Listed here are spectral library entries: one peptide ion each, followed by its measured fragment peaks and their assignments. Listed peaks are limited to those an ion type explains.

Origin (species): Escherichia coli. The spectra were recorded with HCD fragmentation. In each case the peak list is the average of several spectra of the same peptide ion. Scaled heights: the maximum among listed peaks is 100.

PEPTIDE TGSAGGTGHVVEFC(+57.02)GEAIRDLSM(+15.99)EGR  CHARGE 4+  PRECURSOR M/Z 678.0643
228.0976	89	b3-H2O
232.1401	100	y2
246.1083	60	b3
299.1347	43	b4-H2O
356.1556	16	b5-H2O
582.2935	23	y10^2+
643.3264	24	y12-CH4SO^2+
675.3249	36	y12^2+
755.3413	25	y13^2+
796.8779	23	y14-CH4SO^2+
798.3697	79	y22^3+
822.0488	45	y23^3+
828.8766	44	y14^2+
851.0563	28	y24^3+
851.3932	50	y24^3+ isotope
861.3973	41	y15-CH4SO^2+
870.0669	18	y25^3+
893.3991	53	y15^2+
910.9319	58	y16-CH4SO^2+
942.9317	90	y16^2+
960.4657	40	y17-CH4SO^2+
992.4675	45	y17^2+
Confidence: 0.99

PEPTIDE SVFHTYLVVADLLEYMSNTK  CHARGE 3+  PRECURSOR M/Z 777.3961
110.0720	18	Imm-H
120.0814	31	Imm-F
129.1028	20	y1-H2O
136.0761	33	Imm-Y
147.1132	18	y1
171.1133	12	internal VA
201.1239	32	internal DL-CO
215.1396	12	internal LE-CO
229.1188	27	internal DL
243.1346	18	internal LE
248.1611	19	y2
286.1403	36	internal VAD
300.1561	13	internal ADL
342.2031	19	internal DLL
362.2043	26	y3
413.2407	22	internal ADLL
449.2366	55	y4
474.2540	13	b8^2+
523.7885	14	b9^2+
572.2843	17	b5
580.2770	35	y5
717.3371	16	b6-H2O
735.3476	23	b6
743.3404	58	y6
830.4225	13	b7-H2O
848.4318	67	b7
854.3717	16	y7-H2O
872.3833	67	y7
929.4848	15	b8-H2O
947.5008	100	b8
985.4675	43	y8
1046.5692	26	b9
1232.6343	57	b11
Confidence: 0.99